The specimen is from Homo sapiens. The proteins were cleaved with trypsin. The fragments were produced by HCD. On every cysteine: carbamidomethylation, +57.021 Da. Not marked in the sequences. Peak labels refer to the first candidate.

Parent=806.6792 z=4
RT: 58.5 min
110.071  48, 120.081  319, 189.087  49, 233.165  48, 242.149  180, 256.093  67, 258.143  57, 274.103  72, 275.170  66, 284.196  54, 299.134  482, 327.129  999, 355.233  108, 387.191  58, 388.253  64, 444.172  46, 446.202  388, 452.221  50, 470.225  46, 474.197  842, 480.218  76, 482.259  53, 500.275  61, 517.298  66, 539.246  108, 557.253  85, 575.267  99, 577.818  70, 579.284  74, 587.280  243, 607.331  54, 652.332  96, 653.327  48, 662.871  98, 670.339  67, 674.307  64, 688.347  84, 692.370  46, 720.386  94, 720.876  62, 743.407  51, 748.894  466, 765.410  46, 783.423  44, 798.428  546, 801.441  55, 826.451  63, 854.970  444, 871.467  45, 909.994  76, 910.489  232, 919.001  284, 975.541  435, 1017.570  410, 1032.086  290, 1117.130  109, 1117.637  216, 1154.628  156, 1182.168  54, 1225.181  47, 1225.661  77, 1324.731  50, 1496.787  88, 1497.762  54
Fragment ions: 275.17 y2; 388.25 y3; 517.30 y4; 1017.57 y8; 1154.63 y9; 577.82 y9²⁺; 1324.73 y11; 662.87 y11²⁺; 720.39 y12²⁺; 1496.79 y13; 748.89 y13²⁺; 798.43 y14²⁺; 854.97 y15²⁺; 919.00 y16²⁺; 975.54 y17²⁺; 1032.09 y18²⁺; 1117.13 y20²⁺; 1225.18 y22²⁺; 256.09 b3; 327.13 b4; 474.20 b5; 587.28 b6; 674.31 b7; 258.14 y2-NH3; 500.28 y4-NH3; 909.99 y16-H2O²⁺; 910.49 y16-NH3²⁺; 1497.76 b15-H2O; 299.13 a4; 446.20 a5; 189.09 internal ST; 242.15 internal LQ; 274.10 internal SEG; 284.20 internal GLI; 355.23 internal ILQ; 743.41 internal PQFKEI; 110.07 imm(H); 120.08 imm(F); 1117.64 y20²⁺ M+1
Top hit: (-17.03)-QSGAFLSTSEGLILQLVGDAVHPQFKEIQK
ID confidence: 99%
Next best: -
Modifications: cyclisation to pyroglutamate on the N-terminus | Elemental formula: C146H231N37O45 | Error: -1.5 ppm | Neutral mass: 3222.688 Da